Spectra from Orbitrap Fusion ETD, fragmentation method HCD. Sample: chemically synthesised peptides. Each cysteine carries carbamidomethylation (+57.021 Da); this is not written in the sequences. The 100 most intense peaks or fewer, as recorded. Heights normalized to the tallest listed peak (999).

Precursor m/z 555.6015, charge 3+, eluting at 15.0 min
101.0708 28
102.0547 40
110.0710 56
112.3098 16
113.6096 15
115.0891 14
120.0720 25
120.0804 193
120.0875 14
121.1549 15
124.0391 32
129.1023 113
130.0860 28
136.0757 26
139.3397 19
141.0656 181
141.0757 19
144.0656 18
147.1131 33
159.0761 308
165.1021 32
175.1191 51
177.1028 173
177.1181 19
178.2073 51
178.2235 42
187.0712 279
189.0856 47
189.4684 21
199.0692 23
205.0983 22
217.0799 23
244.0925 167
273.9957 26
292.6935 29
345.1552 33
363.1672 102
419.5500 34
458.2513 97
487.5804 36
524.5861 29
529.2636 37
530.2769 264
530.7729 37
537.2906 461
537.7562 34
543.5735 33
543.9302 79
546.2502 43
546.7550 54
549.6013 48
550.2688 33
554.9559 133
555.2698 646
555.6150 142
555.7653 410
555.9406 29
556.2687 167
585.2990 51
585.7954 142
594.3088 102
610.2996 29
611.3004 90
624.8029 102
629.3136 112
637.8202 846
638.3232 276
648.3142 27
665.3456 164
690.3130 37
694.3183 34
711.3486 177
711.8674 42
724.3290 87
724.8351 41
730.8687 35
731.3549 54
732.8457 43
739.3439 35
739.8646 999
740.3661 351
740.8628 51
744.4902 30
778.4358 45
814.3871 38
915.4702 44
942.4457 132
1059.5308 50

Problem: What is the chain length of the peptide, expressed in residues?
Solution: Number of residues: 15.

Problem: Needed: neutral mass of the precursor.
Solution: Taking the proton mass 1.00728 off the m/z and then multiplying by 3 gives 1663.783 Da.

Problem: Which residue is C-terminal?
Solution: Arginine, symbol R.

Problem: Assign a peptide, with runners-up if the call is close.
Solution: GEGFSQGSHLQPHQR
Posterior probability: 99%

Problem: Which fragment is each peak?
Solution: {"101.0708": "imm. Q", "102.0547": "imm. E", "110.0710": "imm. H", "120.0804": "imm. F", "159.0761": "a2", "175.1191": "y1", "177.1028": "internal GF-CO", "187.0712": "b2", "205.0983": "internal GF", "244.0925": "b3", "345.1552": "internal FSQ-H2O", "363.1672": "internal FSQ", "458.2513": "y7 2+", "530.2769": "y9 2+", "530.7729": "y9 2+ isotope", "537.2906": "y4", "549.6013": "parent-H2O 3+", "585.2990": "y10-H2O 2+", "585.7954": "y10-NH3 2+", "594.3088": "y10 2+", "629.3136": "y11-NH3 2+", "637.8202": "y11 2+", "638.3232": "y11 2+ isotope", "648.3142": "y5-NH3", "665.3456": "y5", "711.3486": "y12 2+", "730.8687": "y13-H2O 2+", "731.3549": "y13-NH3 2+", "739.8646": "y13 2+", "740.3661": "y13 2+ isotope", "740.8628": "y13 2+ 2nd isotope", "778.4358": "y6", "1059.5308": "y9"}

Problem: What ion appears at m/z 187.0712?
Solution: m/z 187.0712 is b2: the first 2 residues (GE), charge 1+.

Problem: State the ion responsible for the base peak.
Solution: m/z 739.8646 corresponds to y13 2+, i.e. the last 13 residues (GFSQGSHLQPHQR), charge 2+.

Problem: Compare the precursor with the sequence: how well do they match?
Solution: The m/z calculates to 555.6011, so the error is +0.7 ppm.

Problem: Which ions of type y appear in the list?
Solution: y1, y4, y5, y6, y7, y9, y10, y11, y12 and y13.